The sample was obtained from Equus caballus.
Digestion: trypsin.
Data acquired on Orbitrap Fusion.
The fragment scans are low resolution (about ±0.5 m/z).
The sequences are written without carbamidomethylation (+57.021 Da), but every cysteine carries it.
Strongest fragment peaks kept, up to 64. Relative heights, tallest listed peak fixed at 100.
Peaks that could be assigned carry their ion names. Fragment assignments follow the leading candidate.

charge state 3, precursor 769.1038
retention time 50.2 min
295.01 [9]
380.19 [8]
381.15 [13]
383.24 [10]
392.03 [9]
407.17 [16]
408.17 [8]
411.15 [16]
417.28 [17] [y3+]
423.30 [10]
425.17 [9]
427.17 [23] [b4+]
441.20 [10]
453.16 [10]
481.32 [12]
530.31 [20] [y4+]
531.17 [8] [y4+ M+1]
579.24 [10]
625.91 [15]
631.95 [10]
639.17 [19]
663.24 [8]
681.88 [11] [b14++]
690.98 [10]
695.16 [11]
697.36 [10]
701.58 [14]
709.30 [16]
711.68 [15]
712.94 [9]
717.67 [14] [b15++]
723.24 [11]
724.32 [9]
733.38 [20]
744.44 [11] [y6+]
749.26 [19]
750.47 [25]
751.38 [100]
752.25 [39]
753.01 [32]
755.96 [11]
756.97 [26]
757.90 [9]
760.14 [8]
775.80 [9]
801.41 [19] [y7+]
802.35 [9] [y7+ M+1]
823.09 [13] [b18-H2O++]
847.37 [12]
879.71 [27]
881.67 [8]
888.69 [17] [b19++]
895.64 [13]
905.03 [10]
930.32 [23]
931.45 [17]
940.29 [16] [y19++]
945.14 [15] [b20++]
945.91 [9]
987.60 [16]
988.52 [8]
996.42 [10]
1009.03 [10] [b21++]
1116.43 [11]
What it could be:
* NAQIAQSPVLLLGGAAGTLLQNR | very likely
Mods: none | Molecular formula: C100H173N31O31 | Mass error: -0.8 ppm | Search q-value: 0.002 | Protein: 2-hydroxyacyl-CoA lyase 2 (ILVBL, F6QMZ5) | Protein positions: 139-161 | Species: Equus caballus | Neutral mass: 2304.290 Da | Residues whose order the peaks leave open: N1-I4, A5-G14, T18-L19, N22-R23